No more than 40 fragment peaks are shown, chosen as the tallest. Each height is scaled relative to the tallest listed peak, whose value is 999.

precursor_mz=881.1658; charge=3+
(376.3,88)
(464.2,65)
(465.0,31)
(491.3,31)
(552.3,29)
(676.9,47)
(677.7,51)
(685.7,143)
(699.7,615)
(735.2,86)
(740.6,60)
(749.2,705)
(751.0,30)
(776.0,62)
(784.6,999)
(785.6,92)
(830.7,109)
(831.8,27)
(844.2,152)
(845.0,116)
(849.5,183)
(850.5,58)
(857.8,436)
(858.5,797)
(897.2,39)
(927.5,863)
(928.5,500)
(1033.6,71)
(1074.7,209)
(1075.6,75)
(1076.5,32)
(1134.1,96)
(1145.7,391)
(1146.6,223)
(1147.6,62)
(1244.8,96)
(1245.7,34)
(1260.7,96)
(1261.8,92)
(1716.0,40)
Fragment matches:
y_1	376.3
y_6++	464.2
y_2	491.3
y_16+++	685.7
b_10++	699.7
y_17+++	735.2
b_11++	749.2
b_12++	784.6
y_5	830.7
y_5 isotope	831.8
b_5	849.5
b_5 isotope	850.5
b_13++	857.8
y_14++	897.2
y_6	927.5
y_6 isotope	928.5
b_7	1033.6
y_7	1074.7
y_7 isotope	1075.6
b_18++	1134.1
y_8	1145.7
y_9	1244.8
y_9 isotope	1245.7
b_9	1260.7
b_9 isotope	1261.8
Best candidate: [+229.1629]-PLFFDLALNHVAFPPLEDK[+229.1629] [firm]
Formula: C122[13C]8H195N25[15N]2O31
Explained intensity: 77%
Bond coverage: 12 of 18
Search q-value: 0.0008
Protein: Signal recognition particle subunit SRP68 (SRP68, Q9UHB9)
Neutral mass: 2640.476 Da
Residues whose order the peaks leave open: P1-L2, F4-D5, L6-A7, L8-N9, P15-E17

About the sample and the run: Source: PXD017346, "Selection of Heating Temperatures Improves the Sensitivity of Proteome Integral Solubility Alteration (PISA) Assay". Organism: Homo sapiens. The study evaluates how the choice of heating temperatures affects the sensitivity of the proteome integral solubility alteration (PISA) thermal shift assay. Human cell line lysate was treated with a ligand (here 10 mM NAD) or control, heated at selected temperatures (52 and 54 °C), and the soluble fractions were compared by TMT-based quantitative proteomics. Proteins were subjected to digestion with trypsin. Fragmentation was carried out by CID, with Orbitrap Fusion as the instrument. Fragment masses are of low resolution, good to about 0.5 m/z.